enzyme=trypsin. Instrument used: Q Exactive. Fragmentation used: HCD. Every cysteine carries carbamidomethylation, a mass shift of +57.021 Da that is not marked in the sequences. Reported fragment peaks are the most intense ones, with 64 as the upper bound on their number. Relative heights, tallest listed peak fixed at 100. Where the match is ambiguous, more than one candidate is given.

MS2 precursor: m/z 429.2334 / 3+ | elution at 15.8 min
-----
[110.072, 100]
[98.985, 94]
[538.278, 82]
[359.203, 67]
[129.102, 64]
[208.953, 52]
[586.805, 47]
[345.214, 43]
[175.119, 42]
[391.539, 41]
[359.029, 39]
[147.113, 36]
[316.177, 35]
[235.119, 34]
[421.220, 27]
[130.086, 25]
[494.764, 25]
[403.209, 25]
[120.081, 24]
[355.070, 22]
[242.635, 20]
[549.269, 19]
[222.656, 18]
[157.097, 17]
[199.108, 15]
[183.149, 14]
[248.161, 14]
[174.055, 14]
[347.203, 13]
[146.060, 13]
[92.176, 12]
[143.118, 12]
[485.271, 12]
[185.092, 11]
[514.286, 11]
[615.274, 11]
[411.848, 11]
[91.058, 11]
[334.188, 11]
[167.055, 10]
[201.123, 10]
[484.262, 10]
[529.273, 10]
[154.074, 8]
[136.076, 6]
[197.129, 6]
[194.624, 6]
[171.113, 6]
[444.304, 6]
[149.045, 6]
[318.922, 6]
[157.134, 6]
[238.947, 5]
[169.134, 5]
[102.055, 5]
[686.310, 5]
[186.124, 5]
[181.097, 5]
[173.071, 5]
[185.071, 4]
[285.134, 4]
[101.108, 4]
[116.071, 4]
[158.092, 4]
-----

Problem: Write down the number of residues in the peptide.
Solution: Length: 12 residues.

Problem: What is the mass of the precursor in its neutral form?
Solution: A neutral mass of 1284.678 Da follows from (m/z − 1.00728) × 3.

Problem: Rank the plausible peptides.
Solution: IPSGVDTGDRIR
ID confidence: confident, 99%

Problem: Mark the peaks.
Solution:
y1-NH3: 158.092
y1: 175.119
a2: 183.149
y3^2: 222.656
y6^2: 359.203
y11^3: 391.539
y3: 444.304
y9^2: 494.764
y10-H2O^2: 529.273
y10^2: 538.278
y11^2: 586.805
Further peaks fit a co-eluting peptide: DRVEDALHATR, charge 3, m/z 428.22; its peaks: y3 347.203, y4 484.262, b5 615.274, b6 686.310